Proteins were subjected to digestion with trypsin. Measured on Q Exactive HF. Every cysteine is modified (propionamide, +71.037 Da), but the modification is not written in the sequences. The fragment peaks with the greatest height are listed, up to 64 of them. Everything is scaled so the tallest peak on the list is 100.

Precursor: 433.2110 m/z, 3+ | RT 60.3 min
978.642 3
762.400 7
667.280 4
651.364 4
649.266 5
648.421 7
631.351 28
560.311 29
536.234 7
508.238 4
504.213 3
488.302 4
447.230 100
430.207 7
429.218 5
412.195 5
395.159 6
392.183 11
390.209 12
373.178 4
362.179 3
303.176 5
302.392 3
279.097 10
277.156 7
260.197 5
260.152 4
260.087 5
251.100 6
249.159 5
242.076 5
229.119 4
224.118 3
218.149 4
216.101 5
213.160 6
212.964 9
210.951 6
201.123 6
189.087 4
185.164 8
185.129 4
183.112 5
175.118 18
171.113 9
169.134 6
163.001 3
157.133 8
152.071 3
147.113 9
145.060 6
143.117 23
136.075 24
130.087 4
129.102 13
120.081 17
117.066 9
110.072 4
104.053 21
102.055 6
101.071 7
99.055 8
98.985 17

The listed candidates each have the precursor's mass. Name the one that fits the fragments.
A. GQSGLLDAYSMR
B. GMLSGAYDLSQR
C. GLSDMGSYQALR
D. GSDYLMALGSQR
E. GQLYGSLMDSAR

Answer: D
Matched b and y ions per candidate: 1 for A, 3 for B, 4 for C, 12 for D and 1 for E.

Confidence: 0.99
Ion assignments: [(101.071, "immonium Q"), (104.053, "immonium M"), (117.066, "a(2)"), (136.075, "immonium Y"), (143.117, "int. LG-CO"), (145.060, "b(2)"), (157.133, "int. AL-CO"), (171.113, "int. LG"), (175.118, "y(1)"), (185.129, "int. AL"), (224.118, "y(4)++"), (242.076, "b(3)-H2O"), (249.159, "int. YL-CO"), (251.100, "int. DY-CO"), (260.087, "b(3)"), (277.156, "int. YL"), (279.097, "int. DY"), (303.176, "y(2)"), (373.178, "y(3)-NH3"), (390.209, "y(3)"), (392.183, "int. DYL"), (429.218, "y(4)-H2O"), (430.207, "y(4)-NH3"), (447.230, "y(4)"), (508.238, "a(5)"), (536.234, "b(5)"), (560.311, "y(5)"), (631.351, "y(6)"), (649.266, "b(6)-H2O"), (667.280, "b(6)"), (762.400, "y(7)")]